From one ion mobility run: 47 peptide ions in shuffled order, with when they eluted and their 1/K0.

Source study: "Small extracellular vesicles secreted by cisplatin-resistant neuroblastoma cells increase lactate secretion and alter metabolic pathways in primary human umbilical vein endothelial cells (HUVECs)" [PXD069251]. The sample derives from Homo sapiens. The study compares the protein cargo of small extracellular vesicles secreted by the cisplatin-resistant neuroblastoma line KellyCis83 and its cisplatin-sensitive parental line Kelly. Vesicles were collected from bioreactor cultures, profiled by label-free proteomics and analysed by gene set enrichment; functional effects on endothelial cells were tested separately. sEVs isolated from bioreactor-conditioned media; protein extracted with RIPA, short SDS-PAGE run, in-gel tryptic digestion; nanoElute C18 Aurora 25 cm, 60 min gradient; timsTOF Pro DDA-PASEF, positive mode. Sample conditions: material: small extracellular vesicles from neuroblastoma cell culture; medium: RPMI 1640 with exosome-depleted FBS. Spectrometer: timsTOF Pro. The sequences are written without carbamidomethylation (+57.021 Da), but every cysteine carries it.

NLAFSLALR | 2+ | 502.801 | 40.0 min | 0.855
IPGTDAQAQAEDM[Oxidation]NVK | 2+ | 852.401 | 16.1 min | 1.061
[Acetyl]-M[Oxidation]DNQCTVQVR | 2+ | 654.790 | 17.0 min | 0.935
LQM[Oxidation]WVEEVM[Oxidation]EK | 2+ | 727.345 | 28.1 min | 0.991
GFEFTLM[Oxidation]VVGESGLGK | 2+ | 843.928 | 47.4 min | 1.055
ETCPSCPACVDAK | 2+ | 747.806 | 13.3 min | 0.974
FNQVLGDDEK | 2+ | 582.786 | 18.0 min | 0.895
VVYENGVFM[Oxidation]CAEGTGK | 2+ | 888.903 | 26.5 min | 1.067
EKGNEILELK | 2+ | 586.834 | 20.5 min | 0.895
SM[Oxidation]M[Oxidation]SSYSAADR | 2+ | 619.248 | 9.5 min | 0.877
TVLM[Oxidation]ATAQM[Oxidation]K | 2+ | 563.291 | 12.6 min | 0.873
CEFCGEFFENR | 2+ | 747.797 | 32.6 min | 0.967
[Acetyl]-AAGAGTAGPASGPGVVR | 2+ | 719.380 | 23.0 min | 1.013
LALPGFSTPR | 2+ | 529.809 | 35.8 min | 0.863
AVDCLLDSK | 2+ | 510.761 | 21.6 min | 0.824
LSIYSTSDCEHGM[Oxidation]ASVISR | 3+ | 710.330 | 24.6 min | 0.898
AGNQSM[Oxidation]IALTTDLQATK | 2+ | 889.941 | 28.6 min | 1.119
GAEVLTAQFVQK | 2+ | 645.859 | 29.5 min | 0.971
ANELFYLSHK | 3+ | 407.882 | 24.8 min | 0.720
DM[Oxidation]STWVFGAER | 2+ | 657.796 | 33.9 min | 0.906
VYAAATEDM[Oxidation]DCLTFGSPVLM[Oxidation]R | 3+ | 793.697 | 38.9 min | 0.962
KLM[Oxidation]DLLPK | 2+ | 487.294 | 22.7 min | 0.835
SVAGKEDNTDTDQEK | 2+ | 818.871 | 8.9 min | 1.045
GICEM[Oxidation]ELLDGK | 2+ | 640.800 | 26.5 min | 0.931
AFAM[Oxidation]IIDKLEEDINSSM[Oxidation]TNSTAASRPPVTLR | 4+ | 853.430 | 46.8 min | 1.062
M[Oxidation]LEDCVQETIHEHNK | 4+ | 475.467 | 19.0 min | 0.732
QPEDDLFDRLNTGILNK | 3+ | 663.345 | 41.6 min | 0.860
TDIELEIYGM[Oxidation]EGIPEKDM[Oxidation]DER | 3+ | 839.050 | 34.6 min | 0.934
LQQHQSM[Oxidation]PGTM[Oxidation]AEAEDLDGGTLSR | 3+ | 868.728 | 20.4 min | 0.958
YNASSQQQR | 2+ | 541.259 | 8.7 min | 0.829
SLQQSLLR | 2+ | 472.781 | 22.9 min | 0.827
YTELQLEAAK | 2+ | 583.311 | 22.9 min | 0.908
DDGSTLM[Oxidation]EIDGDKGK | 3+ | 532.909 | 17.7 min | 0.786
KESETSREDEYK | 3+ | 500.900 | 8.6 min | 0.775
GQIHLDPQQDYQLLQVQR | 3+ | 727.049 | 35.6 min | 0.882
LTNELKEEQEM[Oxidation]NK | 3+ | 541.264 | 11.2 min | 0.798
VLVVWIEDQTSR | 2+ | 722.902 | 40.4 min | 0.991
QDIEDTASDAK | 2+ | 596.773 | 12.5 min | 0.902
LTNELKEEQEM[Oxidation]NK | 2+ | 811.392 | 11.2 min | 1.070
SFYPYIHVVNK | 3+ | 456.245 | 28.7 min | 0.765
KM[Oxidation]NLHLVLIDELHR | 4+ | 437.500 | 29.4 min | 0.769
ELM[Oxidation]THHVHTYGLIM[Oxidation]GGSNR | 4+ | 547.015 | 14.9 min | 0.821
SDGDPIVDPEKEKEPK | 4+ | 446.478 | 14.4 min | 0.779
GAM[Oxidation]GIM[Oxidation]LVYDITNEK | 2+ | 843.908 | 40.0 min | 1.065
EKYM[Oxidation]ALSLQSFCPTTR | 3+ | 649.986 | 32.5 min | 0.848
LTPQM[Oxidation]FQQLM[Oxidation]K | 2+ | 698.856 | 26.8 min | 0.972
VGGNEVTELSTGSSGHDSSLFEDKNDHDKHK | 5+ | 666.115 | 18.8 min | 0.878